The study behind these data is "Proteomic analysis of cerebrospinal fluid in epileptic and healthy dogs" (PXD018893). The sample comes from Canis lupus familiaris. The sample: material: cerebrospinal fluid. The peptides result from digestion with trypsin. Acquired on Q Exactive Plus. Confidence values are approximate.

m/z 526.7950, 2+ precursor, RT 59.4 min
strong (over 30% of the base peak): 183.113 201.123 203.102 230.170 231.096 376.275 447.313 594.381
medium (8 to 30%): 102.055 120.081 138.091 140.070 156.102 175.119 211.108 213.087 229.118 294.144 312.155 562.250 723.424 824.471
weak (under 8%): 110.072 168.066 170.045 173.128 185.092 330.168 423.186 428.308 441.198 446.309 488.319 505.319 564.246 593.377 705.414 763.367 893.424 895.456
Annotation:
mz,ion
201.12,a2
447.31,y2
594.38,y3
376.28,y1
231.10,TE internal
203.10,TE-CO internal
230.17,tag ion
120.08,Imm-F
824.47,y5
102.06,a1
312.16,b3-H2O
723.42,y4
211.11,b2-H2O
229.12,b2
213.09,TE-H2O internal
705.41,y4-H2O
330.17,b3
441.20,b4-H2O
Putative peptide: EVTEFAK(+229.16)
Est. probability: 99%
PTMs: a TMT 6/10/11-plex tag on K7
Chemical formula: C45[13C]4H78N9[15N]O15
Monoisotopic mass: 1051.5753 Da
Explained intensity: 78%
Bonds covered: 5 of 6
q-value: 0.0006
Observed mass: 1051.575 Da
Residues the ladder does not order: E1-V2